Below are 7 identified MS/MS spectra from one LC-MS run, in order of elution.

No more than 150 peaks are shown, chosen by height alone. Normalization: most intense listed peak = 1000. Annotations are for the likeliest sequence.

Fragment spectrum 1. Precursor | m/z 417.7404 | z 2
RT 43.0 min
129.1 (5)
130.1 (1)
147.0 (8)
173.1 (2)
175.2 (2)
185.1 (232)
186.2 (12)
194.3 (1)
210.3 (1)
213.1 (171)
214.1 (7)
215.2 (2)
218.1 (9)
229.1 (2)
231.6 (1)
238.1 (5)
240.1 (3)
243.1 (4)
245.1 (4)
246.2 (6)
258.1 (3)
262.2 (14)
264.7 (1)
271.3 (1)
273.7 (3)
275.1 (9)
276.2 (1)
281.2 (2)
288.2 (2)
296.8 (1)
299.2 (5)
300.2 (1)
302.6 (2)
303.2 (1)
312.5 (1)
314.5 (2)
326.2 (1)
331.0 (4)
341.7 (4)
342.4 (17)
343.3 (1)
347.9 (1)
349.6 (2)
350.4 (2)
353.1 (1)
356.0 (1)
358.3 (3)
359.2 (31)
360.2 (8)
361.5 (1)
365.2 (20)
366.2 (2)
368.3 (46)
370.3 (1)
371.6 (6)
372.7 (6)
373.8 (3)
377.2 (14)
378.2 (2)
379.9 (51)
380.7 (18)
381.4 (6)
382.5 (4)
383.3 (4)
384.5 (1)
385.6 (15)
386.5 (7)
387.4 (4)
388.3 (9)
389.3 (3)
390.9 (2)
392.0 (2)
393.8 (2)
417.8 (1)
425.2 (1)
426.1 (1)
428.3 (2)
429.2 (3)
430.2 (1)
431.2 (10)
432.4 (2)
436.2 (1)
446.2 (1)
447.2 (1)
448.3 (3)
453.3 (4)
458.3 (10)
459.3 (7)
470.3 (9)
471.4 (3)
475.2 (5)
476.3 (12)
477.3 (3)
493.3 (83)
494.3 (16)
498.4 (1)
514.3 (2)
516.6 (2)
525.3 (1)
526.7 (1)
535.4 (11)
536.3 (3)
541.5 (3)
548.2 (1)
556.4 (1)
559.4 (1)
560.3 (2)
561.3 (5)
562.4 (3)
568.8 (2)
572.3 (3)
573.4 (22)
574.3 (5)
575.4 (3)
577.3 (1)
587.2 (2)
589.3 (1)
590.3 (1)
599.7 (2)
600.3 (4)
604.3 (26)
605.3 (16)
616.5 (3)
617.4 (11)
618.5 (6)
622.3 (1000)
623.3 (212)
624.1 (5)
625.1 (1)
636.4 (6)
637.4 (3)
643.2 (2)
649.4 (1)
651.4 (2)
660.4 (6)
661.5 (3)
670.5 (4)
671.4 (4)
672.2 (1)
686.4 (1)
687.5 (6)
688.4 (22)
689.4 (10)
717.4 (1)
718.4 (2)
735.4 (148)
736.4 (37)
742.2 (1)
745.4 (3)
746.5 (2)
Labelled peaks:
  185.1 a2
  213.1 b2
  359.2 y6-H2O^2
  365.2 y3
  366.2 y3 13C
  368.3 y6^2
  493.3 y4
  494.3 y4 13C
  604.3 y5-H2O
  622.3 y5
  623.3 y5 13C
  688.4 b6
  689.4 b6 13C
  735.4 y6
  736.4 y6 13C
Possible sequences:
1. VLEQFAK (confidence 0.99)
Modifications: none; Calculated monoisotopic mass: 833.4647 Da; Precursor mass error: +1.8 ppm; Protein match: ATP-dependent 6-phosphofructokinase (pfkA, Q601D3); Protein's organism: Mesomycoplasma hyopneumoniae; Residues whose order the peaks leave open: F5-A6

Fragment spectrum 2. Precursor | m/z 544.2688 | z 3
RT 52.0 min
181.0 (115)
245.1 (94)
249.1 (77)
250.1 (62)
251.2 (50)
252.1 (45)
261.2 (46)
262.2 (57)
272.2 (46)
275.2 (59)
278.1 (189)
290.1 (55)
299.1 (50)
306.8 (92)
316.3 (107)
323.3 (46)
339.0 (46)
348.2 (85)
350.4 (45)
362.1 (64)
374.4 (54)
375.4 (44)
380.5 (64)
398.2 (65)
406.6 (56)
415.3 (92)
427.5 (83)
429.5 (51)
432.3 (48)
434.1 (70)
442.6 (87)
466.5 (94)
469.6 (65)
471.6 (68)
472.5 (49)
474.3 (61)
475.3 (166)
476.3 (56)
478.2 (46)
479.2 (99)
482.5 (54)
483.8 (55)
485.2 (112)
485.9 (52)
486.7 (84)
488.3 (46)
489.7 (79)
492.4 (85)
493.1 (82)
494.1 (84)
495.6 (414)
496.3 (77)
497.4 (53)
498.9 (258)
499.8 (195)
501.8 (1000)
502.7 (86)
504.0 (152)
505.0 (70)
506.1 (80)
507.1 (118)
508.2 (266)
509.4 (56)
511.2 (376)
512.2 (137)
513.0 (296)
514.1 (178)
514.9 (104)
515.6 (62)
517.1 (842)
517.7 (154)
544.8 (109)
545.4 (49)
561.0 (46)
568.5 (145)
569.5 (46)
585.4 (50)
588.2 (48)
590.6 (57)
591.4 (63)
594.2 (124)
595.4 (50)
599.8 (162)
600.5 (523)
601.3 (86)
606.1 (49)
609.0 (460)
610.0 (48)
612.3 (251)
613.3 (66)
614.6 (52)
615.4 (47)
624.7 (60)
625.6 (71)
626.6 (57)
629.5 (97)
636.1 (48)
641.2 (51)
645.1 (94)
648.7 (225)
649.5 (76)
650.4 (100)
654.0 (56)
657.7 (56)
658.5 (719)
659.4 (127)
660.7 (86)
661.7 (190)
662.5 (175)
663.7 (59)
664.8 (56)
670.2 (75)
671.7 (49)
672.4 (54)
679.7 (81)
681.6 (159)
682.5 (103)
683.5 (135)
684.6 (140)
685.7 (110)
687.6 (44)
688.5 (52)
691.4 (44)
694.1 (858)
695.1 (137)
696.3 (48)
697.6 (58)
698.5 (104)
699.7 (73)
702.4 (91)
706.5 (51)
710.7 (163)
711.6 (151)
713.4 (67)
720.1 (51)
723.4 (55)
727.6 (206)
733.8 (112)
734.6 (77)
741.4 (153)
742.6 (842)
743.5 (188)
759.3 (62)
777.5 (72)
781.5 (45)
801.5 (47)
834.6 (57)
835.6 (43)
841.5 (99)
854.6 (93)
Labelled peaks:
  245.1 b2
  261.2 y2
  415.3 b4
  475.3 y4
  476.3 y4 13C
  495.6 y13^3
  609.0 y10^2
  612.3 y5 or b6-H2O
  629.5 b11^2
  658.5 y11^2
  694.1 y12^2
  741.4 y6
  742.6 y13^2
  854.6 y7
Possible sequences:
1. M[Oxidation]PAVQSM[Oxidation]IEHTLNK (confidence 0.99)
Modifications: oxidation on M1 and oxidation on M7; Calculated monoisotopic mass: 1629.7855 Da; Precursor mass error: -0.5 ppm; Protein match: Chaperone protein DnaK (dnaK, Q49539); Protein's organism: Mesomycoplasma hyopneumoniae; Residues whose order the peaks leave open: Q5-M7, E9-H10, N13-K14

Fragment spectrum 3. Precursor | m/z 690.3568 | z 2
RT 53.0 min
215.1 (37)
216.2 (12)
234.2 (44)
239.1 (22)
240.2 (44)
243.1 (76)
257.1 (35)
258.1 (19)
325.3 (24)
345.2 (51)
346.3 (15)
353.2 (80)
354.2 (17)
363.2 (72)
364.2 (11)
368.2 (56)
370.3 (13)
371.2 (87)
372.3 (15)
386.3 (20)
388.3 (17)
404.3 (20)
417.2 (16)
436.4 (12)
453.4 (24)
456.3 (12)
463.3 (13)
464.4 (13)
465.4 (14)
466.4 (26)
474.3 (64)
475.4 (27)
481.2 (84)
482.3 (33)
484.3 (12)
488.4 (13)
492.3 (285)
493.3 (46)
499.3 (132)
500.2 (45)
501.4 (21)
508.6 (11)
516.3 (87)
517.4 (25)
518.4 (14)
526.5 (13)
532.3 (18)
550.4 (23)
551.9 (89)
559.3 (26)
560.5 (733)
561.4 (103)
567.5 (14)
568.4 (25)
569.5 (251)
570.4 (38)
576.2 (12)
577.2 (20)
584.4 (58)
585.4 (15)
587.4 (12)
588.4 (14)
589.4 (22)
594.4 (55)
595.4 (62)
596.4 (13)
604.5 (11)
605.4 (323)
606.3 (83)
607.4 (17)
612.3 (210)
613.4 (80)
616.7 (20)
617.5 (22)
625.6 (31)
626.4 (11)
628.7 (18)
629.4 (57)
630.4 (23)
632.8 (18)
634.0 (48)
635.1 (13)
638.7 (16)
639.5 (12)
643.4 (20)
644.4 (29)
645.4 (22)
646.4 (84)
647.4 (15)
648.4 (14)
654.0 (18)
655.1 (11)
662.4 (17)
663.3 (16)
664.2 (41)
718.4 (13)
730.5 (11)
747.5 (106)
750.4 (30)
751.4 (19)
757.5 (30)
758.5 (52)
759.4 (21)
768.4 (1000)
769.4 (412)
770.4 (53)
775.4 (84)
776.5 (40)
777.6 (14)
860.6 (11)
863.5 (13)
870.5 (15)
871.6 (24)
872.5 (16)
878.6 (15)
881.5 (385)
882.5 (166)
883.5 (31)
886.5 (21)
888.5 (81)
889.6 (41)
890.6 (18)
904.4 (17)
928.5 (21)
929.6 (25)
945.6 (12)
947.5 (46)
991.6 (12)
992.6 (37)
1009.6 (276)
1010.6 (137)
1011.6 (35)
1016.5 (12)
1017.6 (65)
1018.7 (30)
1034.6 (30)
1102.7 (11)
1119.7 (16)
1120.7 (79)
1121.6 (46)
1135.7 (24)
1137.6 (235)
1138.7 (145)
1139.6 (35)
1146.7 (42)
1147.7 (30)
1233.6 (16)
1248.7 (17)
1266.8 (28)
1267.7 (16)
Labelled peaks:
  215.1 a2
  234.2 y2
  243.1 b2
  345.2 y3-H2O
  353.2 b3-H2O
  363.2 y3
  364.2 y3 13C
  371.2 b3
  372.3 b3 13C
  474.3 y4-H2O
  475.4 y4-H2O 13C
  481.2 b4-H2O
  492.3 y4
  493.3 y4 13C
  499.3 b4
  500.2 b4 13C
  560.5 y9-H2O^2
  569.5 y9^2
  584.4 a5
  594.4 b5-H2O
  595.4 b5-NH3
  596.4 b5-NH3 13C
  605.4 y5
  606.3 y5 13C
  612.3 b5
  613.4 b5 13C
  747.5 a6
  750.4 y6-H2O
  757.5 b6-H2O
  758.5 b6-NH3
  759.4 b6-NH3 13C
  768.4 y6
  769.4 y6 13C
  775.4 b6
  776.5 b6 13C
  871.6 b7-NH3
  872.5 b7-NH3 13C
  881.5 y7
  882.5 y7 13C
  888.5 b7
  889.6 b7 13C
  1009.6 y8
  1010.6 y8 13C
  1017.6 b8
  1018.7 b8 13C
  1120.7 y9-NH3
  1121.6 y9-NH3 13C
  1137.6 y9
  1138.7 y9 13C
  1146.7 b9
  1147.7 b9 13C
  1266.8 y10
  1267.7 y10 13C
Possible sequences:
1. IEQQIYLEESK (confidence 0.99)
Modifications: none; Calculated monoisotopic mass: 1378.6980 Da; Precursor mass error: +0.8 ppm; Protein match: DNA topoisomerase (ATP-hydrolyzing) (parC, Q602B6); Protein's organism: Mesomycoplasma hyopneumoniae; Residues whose order the peaks leave open: S10-K11

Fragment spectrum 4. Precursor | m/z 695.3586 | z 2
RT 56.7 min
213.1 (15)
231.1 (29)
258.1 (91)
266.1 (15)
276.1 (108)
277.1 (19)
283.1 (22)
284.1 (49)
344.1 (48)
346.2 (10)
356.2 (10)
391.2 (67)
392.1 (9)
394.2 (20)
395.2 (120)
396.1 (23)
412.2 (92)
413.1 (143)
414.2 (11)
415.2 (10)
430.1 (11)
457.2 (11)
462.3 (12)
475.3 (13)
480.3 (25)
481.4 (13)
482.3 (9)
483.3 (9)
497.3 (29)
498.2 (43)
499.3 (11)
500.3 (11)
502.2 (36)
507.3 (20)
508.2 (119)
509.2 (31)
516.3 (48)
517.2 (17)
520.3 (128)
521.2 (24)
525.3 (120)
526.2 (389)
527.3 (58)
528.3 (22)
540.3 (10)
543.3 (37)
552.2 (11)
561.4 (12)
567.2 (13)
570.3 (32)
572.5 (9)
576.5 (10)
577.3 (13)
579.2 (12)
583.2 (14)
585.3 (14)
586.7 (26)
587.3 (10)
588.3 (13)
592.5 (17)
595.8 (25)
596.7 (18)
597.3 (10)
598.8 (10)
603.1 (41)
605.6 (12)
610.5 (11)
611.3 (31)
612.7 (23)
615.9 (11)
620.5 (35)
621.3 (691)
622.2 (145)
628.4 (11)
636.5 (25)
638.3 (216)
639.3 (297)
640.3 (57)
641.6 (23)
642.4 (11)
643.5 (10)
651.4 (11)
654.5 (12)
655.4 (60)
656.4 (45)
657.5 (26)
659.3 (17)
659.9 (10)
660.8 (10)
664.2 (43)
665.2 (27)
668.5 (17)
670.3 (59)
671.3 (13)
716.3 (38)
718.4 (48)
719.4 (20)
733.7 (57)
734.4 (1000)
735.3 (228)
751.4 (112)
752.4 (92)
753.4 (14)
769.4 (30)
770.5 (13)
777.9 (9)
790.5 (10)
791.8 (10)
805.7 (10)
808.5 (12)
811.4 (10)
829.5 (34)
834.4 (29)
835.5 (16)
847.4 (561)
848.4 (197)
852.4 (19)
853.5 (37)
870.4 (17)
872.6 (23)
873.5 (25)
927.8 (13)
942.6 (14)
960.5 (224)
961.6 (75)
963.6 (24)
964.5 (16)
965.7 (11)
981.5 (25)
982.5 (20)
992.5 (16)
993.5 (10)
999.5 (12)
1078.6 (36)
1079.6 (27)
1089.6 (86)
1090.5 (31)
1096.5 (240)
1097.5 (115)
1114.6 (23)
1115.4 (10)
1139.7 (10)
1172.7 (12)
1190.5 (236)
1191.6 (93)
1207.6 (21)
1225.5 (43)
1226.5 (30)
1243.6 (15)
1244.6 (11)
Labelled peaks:
  258.1 y2-H2O
  276.1 y2
  283.1 b3-H2O
  284.1 b3-NH3
  391.2 y3
  392.1 y3 13C
  412.2 b4-H2O
  413.1 b4-NH3
  414.2 b4-NH3 13C
  502.2 y4-H2O
  520.3 y4
  521.2 y4 13C
  525.3 b5-H2O
  526.2 b5-NH3
  527.3 b5-NH3 13C
  543.3 b5
  595.8 y10^2
  621.3 y5
  622.2 y5 13C
  638.3 b6-H2O
  639.3 b6-NH3
  640.3 b6-NH3 13C
  656.4 b6
  716.3 y6-H2O
  734.4 y6
  735.3 y6 13C
  751.4 b7-H2O
  769.4 b7
  770.5 b7 13C
  829.5 y7-H2O
  847.4 y7
  848.4 y7 13C
  853.5 b8-NH3
  960.5 y8
  961.6 y8 13C
  981.5 b9-H2O
  1089.6 y9
  1090.5 y9 13C
  1096.5 b10-H2O
  1114.6 b10
  1190.5 y10
  1191.6 y10 13C
  1225.5 b11-H2O
Possible sequences:
1. QATELIITEDEK (confidence 0.99)
Modifications: none; Calculated monoisotopic mass: 1388.7035 Da; Precursor mass error: -0.6 ppm; Protein match: Uncharacterized protein (mhp487, Q600G8); Protein's organism: Mesomycoplasma hyopneumoniae; Residues whose order the peaks leave open: Q1-A2, E11-K12

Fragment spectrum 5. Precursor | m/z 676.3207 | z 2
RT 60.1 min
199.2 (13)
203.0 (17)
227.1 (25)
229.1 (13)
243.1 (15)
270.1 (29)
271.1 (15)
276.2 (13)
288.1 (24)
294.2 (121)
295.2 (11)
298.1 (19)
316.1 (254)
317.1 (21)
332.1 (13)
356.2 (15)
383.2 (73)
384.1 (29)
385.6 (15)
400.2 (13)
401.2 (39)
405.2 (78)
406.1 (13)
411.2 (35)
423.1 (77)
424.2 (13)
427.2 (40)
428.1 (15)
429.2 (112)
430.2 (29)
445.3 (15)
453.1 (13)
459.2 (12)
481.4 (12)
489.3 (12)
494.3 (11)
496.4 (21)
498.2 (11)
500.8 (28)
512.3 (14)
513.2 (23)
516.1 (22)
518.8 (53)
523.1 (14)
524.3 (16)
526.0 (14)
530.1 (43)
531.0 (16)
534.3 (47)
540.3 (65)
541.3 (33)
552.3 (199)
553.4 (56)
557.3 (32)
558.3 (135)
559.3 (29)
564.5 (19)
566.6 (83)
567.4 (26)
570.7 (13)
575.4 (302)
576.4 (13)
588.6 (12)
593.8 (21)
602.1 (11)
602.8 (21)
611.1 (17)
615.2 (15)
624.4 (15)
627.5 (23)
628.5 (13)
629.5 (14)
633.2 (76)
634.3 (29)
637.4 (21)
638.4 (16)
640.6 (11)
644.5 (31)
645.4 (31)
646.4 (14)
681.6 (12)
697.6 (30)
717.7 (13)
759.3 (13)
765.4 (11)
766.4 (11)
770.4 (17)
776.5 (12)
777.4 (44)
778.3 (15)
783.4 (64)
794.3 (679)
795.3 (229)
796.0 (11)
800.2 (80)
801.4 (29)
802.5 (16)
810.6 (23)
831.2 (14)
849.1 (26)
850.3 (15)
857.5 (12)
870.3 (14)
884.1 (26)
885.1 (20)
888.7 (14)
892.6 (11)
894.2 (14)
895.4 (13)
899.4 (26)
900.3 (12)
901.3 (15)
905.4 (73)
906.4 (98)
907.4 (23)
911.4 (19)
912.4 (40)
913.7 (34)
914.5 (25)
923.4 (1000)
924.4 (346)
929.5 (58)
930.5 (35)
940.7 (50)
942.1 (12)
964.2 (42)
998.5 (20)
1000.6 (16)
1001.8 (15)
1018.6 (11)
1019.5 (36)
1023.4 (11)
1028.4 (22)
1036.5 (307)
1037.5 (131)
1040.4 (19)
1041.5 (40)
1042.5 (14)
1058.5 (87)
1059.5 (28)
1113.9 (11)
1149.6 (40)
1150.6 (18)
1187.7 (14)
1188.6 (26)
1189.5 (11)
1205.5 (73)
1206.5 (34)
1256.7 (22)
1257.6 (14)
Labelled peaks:
  288.1 a3
  294.2 y2
  316.1 b3
  401.2 a4
  405.2 y3-H2O
  406.1 y3-H2O 13C
  411.2 b4-H2O
  423.1 y3
  424.2 y3 13C
  429.2 b4
  430.2 b4 13C
  518.8 y8^2
  534.3 y4-H2O
  540.3 b5-H2O
  552.3 y4
  553.4 y4 13C
  558.3 b5
  559.3 b5 13C
  566.6 y9-H2O^2
  575.4 y9^2
  777.4 y6-NH3
  778.3 y6-NH3 13C
  783.4 b7-NH3
  794.3 y6
  795.3 y6 13C
  905.4 y7-H2O
  906.4 y7-NH3
  907.4 y7-NH3 13C
  912.4 b8-NH3
  923.4 y7
  924.4 y7 13C
  929.5 b8
  930.5 b8 13C
  1019.5 y8-NH3
  1036.5 y8
  1037.5 y8 13C
  1041.5 b9-NH3
  1042.5 b9-NH3 13C
  1058.5 b9
  1059.5 b9 13C
  1149.6 y9
  1150.6 y9 13C
  1205.5 b10
  1206.5 b10 13C
Possible sequences:
1. SDLLENQEEFK (confidence 0.99)
Modifications: none; Calculated monoisotopic mass: 1350.6303 Da; Precursor mass error: -2.6 ppm; Protein match: tRNA modification GTPase MnmE (mnmE, Q601N0); Protein's organism: Mesomycoplasma hyopneumoniae; Residues whose order the peaks leave open: S1-D2, N6-Q7

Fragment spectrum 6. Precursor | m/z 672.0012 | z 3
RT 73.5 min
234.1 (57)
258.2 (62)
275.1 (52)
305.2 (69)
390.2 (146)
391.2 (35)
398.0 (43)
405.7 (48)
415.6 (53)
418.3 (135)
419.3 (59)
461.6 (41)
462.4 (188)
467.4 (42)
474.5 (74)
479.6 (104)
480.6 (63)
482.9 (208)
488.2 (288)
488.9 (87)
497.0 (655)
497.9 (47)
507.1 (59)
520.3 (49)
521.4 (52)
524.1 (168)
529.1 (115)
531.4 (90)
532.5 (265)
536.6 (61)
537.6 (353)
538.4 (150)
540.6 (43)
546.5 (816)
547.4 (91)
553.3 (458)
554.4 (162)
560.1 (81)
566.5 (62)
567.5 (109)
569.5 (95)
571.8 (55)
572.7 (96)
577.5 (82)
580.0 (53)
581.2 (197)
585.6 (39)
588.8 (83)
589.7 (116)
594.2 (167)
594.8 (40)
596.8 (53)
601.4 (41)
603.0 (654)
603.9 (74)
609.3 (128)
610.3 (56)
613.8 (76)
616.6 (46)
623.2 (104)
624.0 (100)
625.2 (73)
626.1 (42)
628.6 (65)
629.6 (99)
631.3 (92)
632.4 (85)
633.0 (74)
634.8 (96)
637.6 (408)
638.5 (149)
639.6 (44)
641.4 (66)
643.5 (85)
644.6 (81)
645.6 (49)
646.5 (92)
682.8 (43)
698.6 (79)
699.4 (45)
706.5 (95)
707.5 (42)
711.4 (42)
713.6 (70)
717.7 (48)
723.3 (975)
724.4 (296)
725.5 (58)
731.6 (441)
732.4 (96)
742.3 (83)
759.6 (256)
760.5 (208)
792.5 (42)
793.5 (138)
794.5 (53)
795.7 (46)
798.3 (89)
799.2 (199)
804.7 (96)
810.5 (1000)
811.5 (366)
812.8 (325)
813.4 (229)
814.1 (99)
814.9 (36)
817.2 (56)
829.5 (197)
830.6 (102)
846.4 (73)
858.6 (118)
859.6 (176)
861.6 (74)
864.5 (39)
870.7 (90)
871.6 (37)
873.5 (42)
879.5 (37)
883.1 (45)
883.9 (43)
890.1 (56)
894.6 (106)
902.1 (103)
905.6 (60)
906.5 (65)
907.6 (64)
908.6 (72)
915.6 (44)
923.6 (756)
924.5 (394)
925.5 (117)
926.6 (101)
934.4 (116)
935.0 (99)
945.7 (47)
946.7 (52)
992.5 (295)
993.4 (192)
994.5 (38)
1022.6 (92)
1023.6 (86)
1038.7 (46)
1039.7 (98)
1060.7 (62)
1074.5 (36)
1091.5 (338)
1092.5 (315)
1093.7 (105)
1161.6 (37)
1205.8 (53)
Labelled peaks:
  258.2 y2-NH3
  275.1 y2
  390.2 y3
  391.2 y3 13C
  462.4 y8^2
  497.0 b8^2
  546.5 b9^2
  553.3 y4
  554.4 y4 13C
  603.0 b10^2
  646.5 b11^2
  723.3 y6
  724.4 y6 13C
  731.6 b13^2
  792.5 y7-H2O
  810.5 y7
  811.5 y7 13C
  812.8 b14^2
  829.5 b7
  830.6 b7 13C
  870.7 b15^2
  923.6 y8
  924.5 y8 13C
  934.4 b16^2
  992.5 b8
  993.4 b8 13C
  1022.6 y9
  1091.5 b9
Possible sequences:
1. NLDRDTNYVISGLYDQK (confidence 0.99)
Modifications: none; Calculated monoisotopic mass: 2012.9803 Da; Precursor mass error: +0.7 ppm; Protein match: Lipoprotein (mhp424, Q600N1); Protein's organism: Mesomycoplasma hyopneumoniae; Residues whose order the peaks leave open: N1-N7, G12-L13

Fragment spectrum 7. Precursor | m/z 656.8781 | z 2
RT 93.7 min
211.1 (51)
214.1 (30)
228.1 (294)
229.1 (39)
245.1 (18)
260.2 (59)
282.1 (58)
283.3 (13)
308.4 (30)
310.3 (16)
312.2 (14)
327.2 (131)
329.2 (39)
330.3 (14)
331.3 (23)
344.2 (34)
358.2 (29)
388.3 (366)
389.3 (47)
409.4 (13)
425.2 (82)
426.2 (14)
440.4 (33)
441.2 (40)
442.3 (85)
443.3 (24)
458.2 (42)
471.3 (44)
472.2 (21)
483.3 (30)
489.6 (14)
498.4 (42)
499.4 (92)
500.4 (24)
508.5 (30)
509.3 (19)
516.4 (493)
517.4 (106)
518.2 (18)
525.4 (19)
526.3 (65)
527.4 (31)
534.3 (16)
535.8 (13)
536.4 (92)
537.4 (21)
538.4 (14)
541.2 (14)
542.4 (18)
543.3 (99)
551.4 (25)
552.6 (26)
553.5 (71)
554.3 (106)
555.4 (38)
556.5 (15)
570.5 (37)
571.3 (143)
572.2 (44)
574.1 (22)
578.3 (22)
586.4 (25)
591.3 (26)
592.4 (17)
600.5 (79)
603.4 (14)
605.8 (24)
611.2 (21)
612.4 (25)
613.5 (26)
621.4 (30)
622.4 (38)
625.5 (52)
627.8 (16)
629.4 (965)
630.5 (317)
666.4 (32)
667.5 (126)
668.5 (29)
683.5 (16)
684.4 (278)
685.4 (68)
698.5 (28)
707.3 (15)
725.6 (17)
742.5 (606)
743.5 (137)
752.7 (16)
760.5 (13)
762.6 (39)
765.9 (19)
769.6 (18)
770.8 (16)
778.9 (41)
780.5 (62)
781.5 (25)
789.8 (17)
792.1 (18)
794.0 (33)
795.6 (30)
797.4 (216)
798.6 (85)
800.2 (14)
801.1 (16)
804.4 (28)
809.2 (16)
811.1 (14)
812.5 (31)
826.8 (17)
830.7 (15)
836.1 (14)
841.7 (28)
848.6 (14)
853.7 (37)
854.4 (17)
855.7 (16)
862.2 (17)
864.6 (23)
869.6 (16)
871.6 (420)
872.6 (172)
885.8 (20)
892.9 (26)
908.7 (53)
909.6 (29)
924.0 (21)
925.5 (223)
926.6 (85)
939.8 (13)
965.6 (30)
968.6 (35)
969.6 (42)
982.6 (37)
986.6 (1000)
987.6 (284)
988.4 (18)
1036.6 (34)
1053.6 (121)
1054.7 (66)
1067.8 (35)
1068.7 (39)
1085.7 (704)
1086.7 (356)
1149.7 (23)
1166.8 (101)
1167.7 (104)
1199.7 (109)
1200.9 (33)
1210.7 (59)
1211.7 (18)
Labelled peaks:
  211.1 b2-NH3
  228.1 b2
  260.2 y2
  327.2 b3
  331.3 y3
  388.3 y4
  389.3 y4 13C
  425.2 b4-NH3
  426.2 b4-NH3 13C
  442.3 b4
  443.3 b4 13C
  498.4 y5-H2O
  499.4 y5-NH3
  500.4 y5-NH3 13C
  516.4 y5
  517.4 y5 13C
  543.3 a5 or y10^2
  554.3 b5-NH3
  555.4 b5-NH3 13C
  571.3 b5
  572.2 b5 13C
  612.4 y6-NH3
  629.4 y6
  630.5 y6 13C
  666.4 b6-H2O
  667.5 b6-NH3
  668.5 b6-NH3 13C
  684.4 b6
  685.4 b6 13C
  742.5 y7
  743.5 y7 13C
  780.5 b7-NH3
  781.5 b7-NH3 13C
  797.4 b7
  798.6 b7 13C
  871.6 y8
  872.6 y8 13C
  925.5 b8
  926.6 b8 13C
  968.6 y9-H2O
  982.6 b9
  986.6 y9
  987.6 y9 13C
  1036.6 b10-NH3
  1053.6 b10
  1054.7 b10 13C
  1085.7 y10
  1086.7 y10 13C
  1149.7 b11-NH3
  1166.8 b11
  1199.7 y11
  1200.9 y11 13C
Possible sequences:
1. INVDEIIQGAIK (confidence 0.99)
Modifications: none; Calculated monoisotopic mass: 1311.7398 Da; Precursor mass error: +1.4 ppm; Protein match: Glucose-6-phosphate isomerase (pgi, Q600A8); Protein's organism: Mesomycoplasma hyopneumoniae; Residues whose order the peaks leave open: none

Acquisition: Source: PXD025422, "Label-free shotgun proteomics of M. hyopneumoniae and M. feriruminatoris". Organisms in this study: Mesomycoplasma hyopneumoniae 232 and Mycoplasma feriruminatoris. Sample conditions: strain: 232; material: cells; medium: Hayflick medium without glucose with 0.5% sodium pyruvate; time: 48 h growth. The proteins had been digested by trypsin. How were the spectra acquired? On LTQ Orbitrap Velos, using CID. Expect fragment mass errors of up to 0.5 m/z.